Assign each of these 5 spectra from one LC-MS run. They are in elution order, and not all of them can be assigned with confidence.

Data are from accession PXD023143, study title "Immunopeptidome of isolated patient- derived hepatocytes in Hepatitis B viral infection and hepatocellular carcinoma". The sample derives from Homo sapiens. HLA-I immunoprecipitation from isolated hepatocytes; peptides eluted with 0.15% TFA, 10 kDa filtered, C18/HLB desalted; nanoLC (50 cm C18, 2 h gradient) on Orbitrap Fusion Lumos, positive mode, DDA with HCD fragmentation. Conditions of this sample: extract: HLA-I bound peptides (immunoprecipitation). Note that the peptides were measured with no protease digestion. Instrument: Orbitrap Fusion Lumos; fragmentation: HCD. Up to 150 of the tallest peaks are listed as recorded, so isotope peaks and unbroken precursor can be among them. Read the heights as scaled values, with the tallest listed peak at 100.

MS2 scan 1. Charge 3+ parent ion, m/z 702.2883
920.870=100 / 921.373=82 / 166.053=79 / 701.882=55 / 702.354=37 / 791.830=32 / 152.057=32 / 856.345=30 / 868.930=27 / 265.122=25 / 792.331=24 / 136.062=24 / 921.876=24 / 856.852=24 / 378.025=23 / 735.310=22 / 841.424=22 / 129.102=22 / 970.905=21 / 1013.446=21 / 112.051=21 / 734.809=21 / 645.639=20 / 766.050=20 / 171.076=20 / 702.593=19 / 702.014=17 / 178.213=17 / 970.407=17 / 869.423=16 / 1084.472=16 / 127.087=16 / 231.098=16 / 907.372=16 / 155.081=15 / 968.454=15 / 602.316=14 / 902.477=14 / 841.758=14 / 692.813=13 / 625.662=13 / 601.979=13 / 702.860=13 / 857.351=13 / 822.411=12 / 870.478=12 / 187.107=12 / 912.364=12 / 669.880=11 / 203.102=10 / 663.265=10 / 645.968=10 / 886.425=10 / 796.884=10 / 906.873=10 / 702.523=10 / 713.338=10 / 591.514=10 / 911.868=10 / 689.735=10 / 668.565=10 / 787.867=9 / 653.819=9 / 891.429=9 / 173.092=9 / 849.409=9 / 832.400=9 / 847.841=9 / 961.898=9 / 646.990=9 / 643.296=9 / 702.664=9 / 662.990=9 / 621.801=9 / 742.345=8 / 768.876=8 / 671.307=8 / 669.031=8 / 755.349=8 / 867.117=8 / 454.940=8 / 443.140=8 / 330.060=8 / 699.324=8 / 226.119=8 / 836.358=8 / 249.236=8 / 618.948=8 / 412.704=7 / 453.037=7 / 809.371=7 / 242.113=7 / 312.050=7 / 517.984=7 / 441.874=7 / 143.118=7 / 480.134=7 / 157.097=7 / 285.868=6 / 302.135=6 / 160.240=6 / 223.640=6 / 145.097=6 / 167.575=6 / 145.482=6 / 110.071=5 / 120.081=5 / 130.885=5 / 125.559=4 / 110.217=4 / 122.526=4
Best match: FQEREEGHAGPDDNEEVM[Oxidation] - 90%
Neutral mass: 2103.843 Da
Order not shown by the fragments: F1-H8, G10-D13
Peak assignments: b_16++ = 920.87; b_16++ M+1 = 921.37; y_1 = 166.05; b_14++ = 791.83; b_15++ = 856.35; y_2 = 265.12; b_14++ M+1 = 792.33; b_16++ M+2 = 921.88; b_15++ M+1 = 856.85; b_13++ M+1 = 735.31; b_17++ M+1 = 970.91; b_8 = 1013.45; b_13++ = 734.81; b_17++ = 970.41; b_9 = 1084.47; b_15++ M+2 = 857.35; b_16-NH3++ = 912.36; b_16-H2O++ = 911.87; b_15-NH3++ = 847.84; b_17-NH3++ = 961.90; internal AGP = 226.12; imm H = 110.07; imm F = 120.08

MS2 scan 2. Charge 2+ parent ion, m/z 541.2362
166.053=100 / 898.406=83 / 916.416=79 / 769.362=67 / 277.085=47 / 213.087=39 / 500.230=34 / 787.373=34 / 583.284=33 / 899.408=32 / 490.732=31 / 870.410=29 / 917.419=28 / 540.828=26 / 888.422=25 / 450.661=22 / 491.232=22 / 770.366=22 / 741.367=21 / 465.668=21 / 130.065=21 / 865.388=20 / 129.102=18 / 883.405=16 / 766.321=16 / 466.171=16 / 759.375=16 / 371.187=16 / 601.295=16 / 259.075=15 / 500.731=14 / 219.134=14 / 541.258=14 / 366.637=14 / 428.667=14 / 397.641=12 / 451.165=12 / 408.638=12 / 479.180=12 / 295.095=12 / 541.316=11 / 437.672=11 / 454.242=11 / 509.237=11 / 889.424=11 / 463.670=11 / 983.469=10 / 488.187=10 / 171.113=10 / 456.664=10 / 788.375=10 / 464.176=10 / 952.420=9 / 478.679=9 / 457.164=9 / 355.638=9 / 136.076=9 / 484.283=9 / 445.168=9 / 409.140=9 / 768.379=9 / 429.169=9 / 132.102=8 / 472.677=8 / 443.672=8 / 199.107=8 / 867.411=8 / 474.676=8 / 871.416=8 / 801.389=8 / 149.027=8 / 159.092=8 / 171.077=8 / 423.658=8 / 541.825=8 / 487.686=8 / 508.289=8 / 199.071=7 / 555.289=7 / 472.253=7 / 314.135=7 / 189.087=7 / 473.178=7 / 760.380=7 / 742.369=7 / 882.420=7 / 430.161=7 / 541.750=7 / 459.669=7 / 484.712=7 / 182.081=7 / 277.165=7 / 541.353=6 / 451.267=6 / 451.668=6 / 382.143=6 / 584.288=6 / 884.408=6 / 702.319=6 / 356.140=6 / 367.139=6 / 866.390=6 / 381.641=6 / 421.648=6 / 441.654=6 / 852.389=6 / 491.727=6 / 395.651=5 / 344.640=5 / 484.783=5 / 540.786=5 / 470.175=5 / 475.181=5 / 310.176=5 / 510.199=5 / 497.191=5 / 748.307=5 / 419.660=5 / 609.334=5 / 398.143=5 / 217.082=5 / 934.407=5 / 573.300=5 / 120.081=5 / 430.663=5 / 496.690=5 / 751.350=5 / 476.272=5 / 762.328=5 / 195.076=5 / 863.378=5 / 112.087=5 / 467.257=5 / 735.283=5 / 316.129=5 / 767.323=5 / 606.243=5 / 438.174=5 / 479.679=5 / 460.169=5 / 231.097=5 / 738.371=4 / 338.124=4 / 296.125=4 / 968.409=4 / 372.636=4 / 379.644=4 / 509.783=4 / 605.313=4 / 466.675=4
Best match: ESVREWEM[Oxidation] - 99%
Neutral mass: 1080.458 Da
Order not shown by the fragments: none
Peak assignments: y_1 = 166.05; b_7-H2O = 898.41; b_7 = 916.42; b_6-H2O = 769.36; y_2-H2O = 277.09; b_6 = 787.37; b_5-H2O = 583.28; b_7-H2O M+1 = 899.41; b_7 M+1 = 917.42; a_7 = 888.42; b_6-H2O M+1 = 770.37; y_6 = 865.39; y_5 = 766.32; a_6 = 759.38; b_5 = 601.30; y_2 = 295.10; b_4-H2O = 454.24; precursor-CH4SO++ = 509.24; a_7 M+1 = 889.42; b_6 M+1 = 788.38; y_7 = 952.42; y_6-CH4SO = 801.39; imm W = 159.09; b_2-H2O = 199.07; b_4 = 472.25; a_2 = 189.09; a_6 M+1 = 760.38; b_5-H2O M+1 = 584.29; y_5-CH4SO = 702.32; y_6 M+1 = 866.39; y_5-H2O = 748.31; b_2 = 217.08; y_7-H2O = 934.41; a_5 = 573.30; imm R-NH3 = 112.09; internal EW = 316.13; y_5 M+1 = 767.32; y_2-CH4SO = 231.10

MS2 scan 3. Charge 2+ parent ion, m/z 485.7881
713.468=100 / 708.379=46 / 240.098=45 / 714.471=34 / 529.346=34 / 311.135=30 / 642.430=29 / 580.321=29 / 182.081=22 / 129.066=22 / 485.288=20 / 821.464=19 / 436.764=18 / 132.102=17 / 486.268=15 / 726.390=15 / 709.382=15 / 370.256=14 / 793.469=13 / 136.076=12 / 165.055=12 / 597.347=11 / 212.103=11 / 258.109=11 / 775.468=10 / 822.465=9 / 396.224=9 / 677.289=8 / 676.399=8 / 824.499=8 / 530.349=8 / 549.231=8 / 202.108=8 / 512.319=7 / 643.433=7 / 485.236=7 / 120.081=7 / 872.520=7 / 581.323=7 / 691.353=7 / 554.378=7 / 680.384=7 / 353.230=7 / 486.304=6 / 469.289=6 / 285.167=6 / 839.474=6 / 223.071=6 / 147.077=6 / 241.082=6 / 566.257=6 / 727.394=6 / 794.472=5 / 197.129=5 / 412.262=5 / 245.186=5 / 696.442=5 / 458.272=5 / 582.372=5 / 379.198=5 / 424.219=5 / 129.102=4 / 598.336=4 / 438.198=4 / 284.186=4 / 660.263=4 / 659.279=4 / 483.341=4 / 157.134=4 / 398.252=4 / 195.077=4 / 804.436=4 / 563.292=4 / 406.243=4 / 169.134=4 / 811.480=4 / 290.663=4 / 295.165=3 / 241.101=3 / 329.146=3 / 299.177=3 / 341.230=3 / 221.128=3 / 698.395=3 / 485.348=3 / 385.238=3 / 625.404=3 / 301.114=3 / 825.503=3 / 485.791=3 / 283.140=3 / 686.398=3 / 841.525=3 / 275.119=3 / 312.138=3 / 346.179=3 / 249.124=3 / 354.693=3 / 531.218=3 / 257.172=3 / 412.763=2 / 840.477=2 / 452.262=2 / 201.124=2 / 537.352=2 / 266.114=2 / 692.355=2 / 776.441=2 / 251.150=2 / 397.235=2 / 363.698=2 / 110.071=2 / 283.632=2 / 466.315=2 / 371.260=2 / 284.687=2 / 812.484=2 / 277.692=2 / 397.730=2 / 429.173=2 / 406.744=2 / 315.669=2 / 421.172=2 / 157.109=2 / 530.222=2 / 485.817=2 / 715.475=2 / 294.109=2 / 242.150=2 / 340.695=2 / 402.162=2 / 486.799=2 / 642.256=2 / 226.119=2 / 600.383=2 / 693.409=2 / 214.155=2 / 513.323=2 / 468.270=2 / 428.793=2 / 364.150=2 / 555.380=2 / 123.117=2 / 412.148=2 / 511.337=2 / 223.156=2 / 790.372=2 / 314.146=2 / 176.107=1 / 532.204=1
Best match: EQAIRQIL - 95%
Neutral mass: 969.562 Da
Order not shown by the fragments: none
Peak assignments: y_6 = 713.47; b_6-H2O = 708.38; b_2-H2O = 240.10; y_6 M+1 = 714.47; y_4 = 529.35; b_3-H2O = 311.14; y_5 = 642.43; b_5-H2O = 580.32; b_7-H2O = 821.46; y_1 = 132.10; b_6 = 726.39; b_6-H2O M+1 = 709.38; b_2 = 258.11; b_7-H2O M+1 = 822.47; y_7-NH3 = 824.50; y_4 M+1 = 530.35; y_4-NH3 = 512.32; y_5 M+1 = 643.43; b_5-H2O M+1 = 581.32; internal QAIR = 469.29; internal RQ = 285.17; b_7 = 839.47; b_2-NH3 = 241.08; b_6 M+1 = 727.39; y_2 = 245.19; y_6-NH3 = 696.44; b_4-H2O = 424.22; b_5 = 598.34; internal IRQ = 398.25; a_7 = 811.48; b_5-H2O++ = 290.66; b_2-H2O M+1 = 241.10; b_3 = 329.15; internal AIR = 341.23; a_6 = 698.40; y_5-NH3 = 625.40; y_7-NH3 M+1 = 825.50; precursor++ = 485.79; y_7 = 841.53; b_3-H2O M+1 = 312.14; b_6-H2O++ = 354.69; internal RQ-CO = 257.17; b_7 M+1 = 840.48; b_6++ = 363.70; a_7 M+1 = 812.48; y_6 M+2 = 715.48; internal QI = 242.15; internal QI-CO = 214.16; y_4-NH3 M+1 = 513.32; y_4-H2O = 511.34

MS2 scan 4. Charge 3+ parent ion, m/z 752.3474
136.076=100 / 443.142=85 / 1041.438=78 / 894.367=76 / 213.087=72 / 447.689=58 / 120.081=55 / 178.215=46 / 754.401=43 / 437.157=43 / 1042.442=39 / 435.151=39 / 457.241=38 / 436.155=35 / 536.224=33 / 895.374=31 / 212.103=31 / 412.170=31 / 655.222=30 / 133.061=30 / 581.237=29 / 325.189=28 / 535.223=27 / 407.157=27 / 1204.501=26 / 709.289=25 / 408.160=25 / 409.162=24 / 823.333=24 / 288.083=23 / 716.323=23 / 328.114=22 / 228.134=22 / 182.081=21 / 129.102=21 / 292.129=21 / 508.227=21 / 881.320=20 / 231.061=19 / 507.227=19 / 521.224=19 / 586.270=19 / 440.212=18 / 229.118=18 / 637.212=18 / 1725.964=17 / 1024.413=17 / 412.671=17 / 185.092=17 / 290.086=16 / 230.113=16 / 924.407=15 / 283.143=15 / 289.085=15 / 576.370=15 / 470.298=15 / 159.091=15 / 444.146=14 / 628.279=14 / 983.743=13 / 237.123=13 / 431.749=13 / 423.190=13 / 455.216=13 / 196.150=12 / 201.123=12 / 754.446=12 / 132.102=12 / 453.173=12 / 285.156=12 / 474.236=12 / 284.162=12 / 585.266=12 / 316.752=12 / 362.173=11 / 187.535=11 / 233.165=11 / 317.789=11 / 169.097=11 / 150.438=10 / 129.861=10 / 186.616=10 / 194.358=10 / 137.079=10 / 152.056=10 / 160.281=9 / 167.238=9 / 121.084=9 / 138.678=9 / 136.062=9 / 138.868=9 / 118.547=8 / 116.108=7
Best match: unassigned
Neutral mass: 2254.020 Da

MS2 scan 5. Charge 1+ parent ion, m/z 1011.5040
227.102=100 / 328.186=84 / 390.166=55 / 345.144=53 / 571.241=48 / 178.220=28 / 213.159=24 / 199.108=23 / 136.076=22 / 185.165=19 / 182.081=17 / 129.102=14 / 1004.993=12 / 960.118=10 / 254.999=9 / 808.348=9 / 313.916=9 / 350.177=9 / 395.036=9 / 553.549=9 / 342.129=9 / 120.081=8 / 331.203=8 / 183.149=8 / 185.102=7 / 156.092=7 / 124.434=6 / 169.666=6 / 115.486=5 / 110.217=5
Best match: LVDLPEYY - 90%
Neutral mass: 1010.497 Da
Order not shown by the fragments: L1-V2, P5-E6
Peak assignments: internal PE = 227.10; b_3 = 328.19; internal PEY = 390.17; y_2 = 345.14; y_4 = 571.24; b_2 = 213.16; internal PE-CO = 199.11; imm Y = 136.08; a_2 = 185.17; y_1 = 182.08